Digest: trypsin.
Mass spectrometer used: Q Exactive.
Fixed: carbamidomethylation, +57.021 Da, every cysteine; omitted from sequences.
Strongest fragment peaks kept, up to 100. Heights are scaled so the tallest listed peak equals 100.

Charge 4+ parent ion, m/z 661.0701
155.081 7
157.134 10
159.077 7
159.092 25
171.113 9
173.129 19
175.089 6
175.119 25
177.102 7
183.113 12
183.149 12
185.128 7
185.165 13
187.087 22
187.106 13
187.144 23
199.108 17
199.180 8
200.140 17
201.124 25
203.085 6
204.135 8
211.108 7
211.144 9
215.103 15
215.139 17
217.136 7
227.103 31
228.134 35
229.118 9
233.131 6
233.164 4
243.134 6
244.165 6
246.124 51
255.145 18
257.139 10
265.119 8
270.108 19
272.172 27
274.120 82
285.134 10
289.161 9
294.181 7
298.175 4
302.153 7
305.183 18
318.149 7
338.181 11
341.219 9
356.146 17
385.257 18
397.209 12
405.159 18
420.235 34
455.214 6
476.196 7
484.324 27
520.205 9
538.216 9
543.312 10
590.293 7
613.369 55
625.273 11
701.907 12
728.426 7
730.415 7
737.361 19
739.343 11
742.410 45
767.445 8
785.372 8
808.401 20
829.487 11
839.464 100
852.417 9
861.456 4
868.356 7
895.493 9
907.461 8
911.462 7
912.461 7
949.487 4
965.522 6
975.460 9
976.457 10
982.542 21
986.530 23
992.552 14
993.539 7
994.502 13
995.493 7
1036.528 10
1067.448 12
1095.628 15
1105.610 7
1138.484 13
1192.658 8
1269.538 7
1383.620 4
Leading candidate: SWMAAQDQPHENFIFPEEVLPR
Match confidence: firm
Modified residues: none
Chemical formula: C120H173N31O35S
Mass error: +3.1 ppm
Intensity explained: 40%
Bonds covered: 11 of 21
Observed mass: 2640.251 Da
Fragment assignments:
m/z 159.092: imm. W
m/z 175.119: y1
m/z 246.124: a2
m/z 255.145: y2-NH3
m/z 272.172: y2
m/z 274.120: b2
m/z 356.146: internal-PEE
m/z 385.257: y3
m/z 405.159: b3
m/z 420.235: y7(2+)
m/z 455.214: internal-PEEV
m/z 476.196: b4
m/z 484.324: y4
m/z 613.369: y5
m/z 625.273: internal-PHENF
m/z 742.410: y6
m/z 839.464: y7
m/z 986.530: y8